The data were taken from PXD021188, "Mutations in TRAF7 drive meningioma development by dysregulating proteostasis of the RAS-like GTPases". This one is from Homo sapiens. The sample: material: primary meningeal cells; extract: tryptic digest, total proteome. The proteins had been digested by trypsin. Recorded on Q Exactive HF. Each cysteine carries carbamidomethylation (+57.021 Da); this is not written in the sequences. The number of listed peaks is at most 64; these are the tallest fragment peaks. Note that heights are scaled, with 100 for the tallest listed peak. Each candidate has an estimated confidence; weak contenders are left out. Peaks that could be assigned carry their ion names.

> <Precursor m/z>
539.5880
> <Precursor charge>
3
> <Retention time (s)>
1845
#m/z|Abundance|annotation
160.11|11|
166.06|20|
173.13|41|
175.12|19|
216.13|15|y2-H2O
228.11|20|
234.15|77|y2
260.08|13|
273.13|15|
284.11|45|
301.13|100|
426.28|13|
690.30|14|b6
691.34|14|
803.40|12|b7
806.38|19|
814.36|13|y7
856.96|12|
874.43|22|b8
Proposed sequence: SREESTIAHQEDSK
Probability correct: 90%
Mods: none
Molecular formula: C64H105N21O28
Monoisotopic mass: 1615.7438 Da
Bonds covered: 4 of 13
Organism: Homo sapiens
Precursor neutral mass: 1615.742 Da